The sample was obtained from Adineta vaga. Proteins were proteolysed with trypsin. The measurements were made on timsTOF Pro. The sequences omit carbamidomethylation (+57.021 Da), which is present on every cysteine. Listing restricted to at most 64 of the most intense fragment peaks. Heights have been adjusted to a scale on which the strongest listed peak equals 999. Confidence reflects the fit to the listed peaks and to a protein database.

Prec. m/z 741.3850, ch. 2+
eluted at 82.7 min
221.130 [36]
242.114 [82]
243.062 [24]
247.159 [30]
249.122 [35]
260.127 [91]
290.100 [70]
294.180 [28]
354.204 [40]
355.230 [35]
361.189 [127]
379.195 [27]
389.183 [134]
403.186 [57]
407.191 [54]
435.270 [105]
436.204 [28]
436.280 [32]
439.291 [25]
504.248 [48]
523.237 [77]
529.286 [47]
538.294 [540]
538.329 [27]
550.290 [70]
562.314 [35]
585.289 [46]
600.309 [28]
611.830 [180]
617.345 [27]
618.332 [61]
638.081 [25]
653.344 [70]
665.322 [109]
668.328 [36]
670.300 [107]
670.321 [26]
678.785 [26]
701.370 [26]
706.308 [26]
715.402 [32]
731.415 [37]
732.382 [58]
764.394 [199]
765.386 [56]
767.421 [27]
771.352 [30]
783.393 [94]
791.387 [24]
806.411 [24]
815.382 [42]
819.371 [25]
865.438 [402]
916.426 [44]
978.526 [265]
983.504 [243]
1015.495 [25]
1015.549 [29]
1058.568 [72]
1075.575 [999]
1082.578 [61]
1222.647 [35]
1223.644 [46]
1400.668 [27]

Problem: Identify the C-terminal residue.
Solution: That is arginine (R).

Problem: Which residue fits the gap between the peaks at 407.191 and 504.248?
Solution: Here the gap is 97.057, a match for proline (P) with its residue mass of 97.053.

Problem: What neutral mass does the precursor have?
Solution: First m/z − 1.00728, then × 2: 1480.755 Da.

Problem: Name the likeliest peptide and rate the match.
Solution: SATFPLTVDDFIR (prob. 99%)

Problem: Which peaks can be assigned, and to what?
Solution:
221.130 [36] internal TF-CO
242.114 [82] b3-H2O
243.062 [24] n/a
247.159 [30] n/a
249.122 [35] internal TF
260.127 [91] b3
290.100 [70] n/a
294.180 [28] n/a
354.204 [40] n/a
355.230 [35] n/a
361.189 [127] n/a
379.195 [27] a4
389.183 [134] b4-H2O
403.186 [57] n/a
407.191 [54] b4
435.270 [105] y3
436.204 [28] n/a
436.280 [32] n/a
439.291 [25] n/a
504.248 [48] b5
523.237 [77] n/a
529.286 [47] y9-H2O++
538.294 [540] y9++
538.329 [27] n/a
550.290 [70] y4
562.314 [35] n/a
585.289 [46] n/a
600.309 [28] n/a
611.830 [180] y10++
617.345 [27] n/a
618.332 [61] n/a
638.081 [25] n/a
653.344 [70] y11-H2O++
665.322 [109] y5
668.328 [36] n/a
670.300 [107] n/a
670.321 [26] n/a
678.785 [26] n/a
701.370 [26] n/a
706.308 [26] n/a
715.402 [32] n/a
731.415 [37] n/a
732.382 [58] prec-H2O++
764.394 [199] y6
765.386 [56] n/a
767.421 [27] n/a
771.352 [30] n/a
783.393 [94] n/a
791.387 [24] n/a
806.411 [24] n/a
815.382 [42] n/a
819.371 [25] n/a
865.438 [402] y7
916.426 [44] n/a
978.526 [265] y8
983.504 [243] n/a
1015.495 [25] n/a
1015.549 [29] n/a
1058.568 [72] y9-NH3
1075.575 [999] y9
1082.578 [61] n/a
1222.647 [35] y10
1223.644 [46] y10 isotope
1400.668 [27] n/a